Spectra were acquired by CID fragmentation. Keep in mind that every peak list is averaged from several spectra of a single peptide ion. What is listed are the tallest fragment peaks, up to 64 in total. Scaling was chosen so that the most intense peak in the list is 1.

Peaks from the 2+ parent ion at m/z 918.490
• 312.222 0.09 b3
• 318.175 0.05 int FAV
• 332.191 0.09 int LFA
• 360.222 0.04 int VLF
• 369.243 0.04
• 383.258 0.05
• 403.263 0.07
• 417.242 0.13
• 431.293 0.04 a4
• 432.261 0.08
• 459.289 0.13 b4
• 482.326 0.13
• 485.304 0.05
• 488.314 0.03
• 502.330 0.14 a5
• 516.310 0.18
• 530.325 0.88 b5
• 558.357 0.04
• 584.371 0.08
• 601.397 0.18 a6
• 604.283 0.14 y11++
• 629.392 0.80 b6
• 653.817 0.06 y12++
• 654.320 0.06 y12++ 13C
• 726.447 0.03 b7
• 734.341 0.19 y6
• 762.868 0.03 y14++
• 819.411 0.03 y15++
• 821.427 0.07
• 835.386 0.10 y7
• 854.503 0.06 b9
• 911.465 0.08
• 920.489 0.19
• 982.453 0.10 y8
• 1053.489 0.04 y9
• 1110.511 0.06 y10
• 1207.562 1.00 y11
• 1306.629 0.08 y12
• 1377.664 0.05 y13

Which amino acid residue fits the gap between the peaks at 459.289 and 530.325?
Gap 71.036: alanine (A), residue mass 71.037.

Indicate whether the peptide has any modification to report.
Yes, this peptide has carbamidomethylation on C14.

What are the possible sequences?
- VVLFAVPGAFTPTC[Carbamidomethyl]TQK (confidence 99%)